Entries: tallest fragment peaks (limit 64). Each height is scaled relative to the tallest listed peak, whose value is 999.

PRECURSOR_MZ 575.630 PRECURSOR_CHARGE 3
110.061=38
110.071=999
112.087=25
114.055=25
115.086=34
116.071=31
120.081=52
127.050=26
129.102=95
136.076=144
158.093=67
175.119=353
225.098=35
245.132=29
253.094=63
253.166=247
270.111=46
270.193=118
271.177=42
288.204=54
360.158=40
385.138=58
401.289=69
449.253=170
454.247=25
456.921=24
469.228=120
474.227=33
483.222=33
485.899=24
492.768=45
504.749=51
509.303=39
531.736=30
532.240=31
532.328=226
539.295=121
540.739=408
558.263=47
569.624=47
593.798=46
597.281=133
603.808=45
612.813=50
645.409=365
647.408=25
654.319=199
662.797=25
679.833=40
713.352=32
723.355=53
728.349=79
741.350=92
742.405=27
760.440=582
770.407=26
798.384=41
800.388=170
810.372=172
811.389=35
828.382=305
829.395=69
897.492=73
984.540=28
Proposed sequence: LRPGDDSSHDLMLLR
Confidence in the match: near certain, 99%
Modifications: none
Theoretical neutral mass: 1723.8676 Da
Share of listed intensity explained: 83%
Source protein: Prostate-specific antigen (KLK3, P07288)
Position in protein: 111-125
Labelled peaks: H immonium 110.071, R-NH3 immonium 112.087, y(1)-NH3 158.093, y(1) 175.119, internal SH 225.098, internal LM 245.132, internal HD 253.094, b(2)-NH3 253.166, internal PGD 270.111, b(2) 270.193, y(2)-NH3 271.177, y(2) 288.204, internal DLM 360.158, internal PGDD 385.138, y(3) 401.289, y(7)²⁺ 449.253, b(9)-H2O²⁺ 474.227, b(9)²⁺ 483.222, y(13)³⁺ 485.899, y(8)²⁺ 492.768, b(10)-H2O²⁺ 531.736, b(10)-H2O²⁺ iso1 532.240, y(4) 532.328, b(5) 539.295, b(10)²⁺ 540.739, precursor-H2O³⁺ 569.624, y(10)²⁺ 593.798, b(11)²⁺ 597.281, y(5) 645.409, b(6) 654.319, b(12)²⁺ 662.797, y(13)²⁺ 728.349, b(7) 741.350, y(6) 760.440, a(8) 800.388, b(8)-H2O 810.372, b(8) 828.382, y(7) 897.492, y(8) 984.540

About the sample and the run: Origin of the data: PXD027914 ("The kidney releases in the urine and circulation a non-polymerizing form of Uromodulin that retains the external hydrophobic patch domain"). The origin of the sample is Homo sapiens. Recorded for this sample: material: urine; method: Orbitrap Exploris 480, FAIMS 3 compensation voltages, 180 min gradient. The digesting enzyme was trypsin. These are HCD spectra.